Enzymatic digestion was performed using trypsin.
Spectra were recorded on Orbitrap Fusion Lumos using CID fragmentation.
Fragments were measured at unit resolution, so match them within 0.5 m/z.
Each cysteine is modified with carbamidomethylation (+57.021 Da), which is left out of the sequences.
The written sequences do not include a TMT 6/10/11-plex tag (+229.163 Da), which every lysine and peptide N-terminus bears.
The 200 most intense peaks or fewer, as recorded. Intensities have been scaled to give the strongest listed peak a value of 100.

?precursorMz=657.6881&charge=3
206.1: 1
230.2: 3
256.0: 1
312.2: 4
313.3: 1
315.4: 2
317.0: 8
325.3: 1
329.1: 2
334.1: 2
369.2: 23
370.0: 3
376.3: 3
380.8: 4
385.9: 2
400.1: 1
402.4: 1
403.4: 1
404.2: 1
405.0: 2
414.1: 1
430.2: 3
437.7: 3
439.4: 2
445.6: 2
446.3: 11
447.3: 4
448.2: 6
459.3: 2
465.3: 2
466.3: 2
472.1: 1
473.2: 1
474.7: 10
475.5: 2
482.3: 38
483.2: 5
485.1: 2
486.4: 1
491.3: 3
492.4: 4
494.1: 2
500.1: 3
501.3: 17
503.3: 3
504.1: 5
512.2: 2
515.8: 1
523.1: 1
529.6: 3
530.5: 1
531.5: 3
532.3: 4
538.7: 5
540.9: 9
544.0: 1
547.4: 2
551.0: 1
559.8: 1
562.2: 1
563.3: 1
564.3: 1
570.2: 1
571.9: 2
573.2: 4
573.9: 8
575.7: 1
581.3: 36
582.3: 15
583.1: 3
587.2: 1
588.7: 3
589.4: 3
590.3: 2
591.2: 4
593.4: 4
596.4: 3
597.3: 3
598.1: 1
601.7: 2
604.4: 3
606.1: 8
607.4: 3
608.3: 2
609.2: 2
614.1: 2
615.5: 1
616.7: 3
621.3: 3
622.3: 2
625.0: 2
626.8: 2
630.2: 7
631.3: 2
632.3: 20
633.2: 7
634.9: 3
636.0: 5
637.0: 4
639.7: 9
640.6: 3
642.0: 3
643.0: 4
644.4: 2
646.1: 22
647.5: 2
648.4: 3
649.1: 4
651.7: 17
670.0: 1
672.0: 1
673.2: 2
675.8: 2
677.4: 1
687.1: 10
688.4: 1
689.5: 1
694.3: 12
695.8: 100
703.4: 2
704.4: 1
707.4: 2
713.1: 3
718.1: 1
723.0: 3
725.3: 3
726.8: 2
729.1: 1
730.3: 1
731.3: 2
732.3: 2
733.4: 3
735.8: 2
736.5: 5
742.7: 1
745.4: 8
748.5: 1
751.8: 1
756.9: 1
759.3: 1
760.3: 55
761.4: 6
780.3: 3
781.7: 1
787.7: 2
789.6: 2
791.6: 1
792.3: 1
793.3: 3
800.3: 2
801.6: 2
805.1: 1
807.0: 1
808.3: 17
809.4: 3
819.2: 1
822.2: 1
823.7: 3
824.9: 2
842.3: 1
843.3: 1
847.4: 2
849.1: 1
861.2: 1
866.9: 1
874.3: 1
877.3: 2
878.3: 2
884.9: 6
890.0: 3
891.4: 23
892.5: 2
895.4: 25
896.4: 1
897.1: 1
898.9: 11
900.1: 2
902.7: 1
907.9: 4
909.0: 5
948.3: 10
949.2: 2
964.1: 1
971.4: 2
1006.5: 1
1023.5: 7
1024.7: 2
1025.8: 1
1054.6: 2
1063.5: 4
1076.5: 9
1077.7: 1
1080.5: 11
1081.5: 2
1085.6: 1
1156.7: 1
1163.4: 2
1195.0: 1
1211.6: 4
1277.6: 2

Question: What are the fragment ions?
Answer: y2 (312.2), y3 (369.2), y3 isotope (370.0), b2 (430.2), b6 2+ (446.3), b7 2+ (474.7), y4 (482.3), b3 (501.3), y10 2+ (540.9), y5 (581.3), y11 2+ (606.1), b4 (632.3), b4 isotope (633.2), b10 2+ (639.7), precursor-H2O 3+ (651.7), b11-H2O 2+ (687.1), y6 (694.3), b11 2+ (695.8), b5 (760.3), b5 isotope (761.4), y7 (808.3), y7 isotope (809.4), b6 (891.4), b6 isotope (892.5), y8 (895.4), y8 isotope (896.4), b15 2+ (898.9), b7 (948.3), b7 isotope (949.2), y9 (1023.5), b8 (1076.5), b8 isotope (1077.7), y10 (1080.5), y10 isotope (1081.5), b9 (1163.4), y11 (1211.6)

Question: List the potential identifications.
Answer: VTAMQMGQSNLVLGHR
Reliability: confident

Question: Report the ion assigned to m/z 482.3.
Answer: The ion observed at m/z 482.3 is y4. It represents the last 4 residues (LGHR), charge 1+.

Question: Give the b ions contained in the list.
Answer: b2, b3, b4, b5, b6, b7, b8, b9, b10, b11 and b15.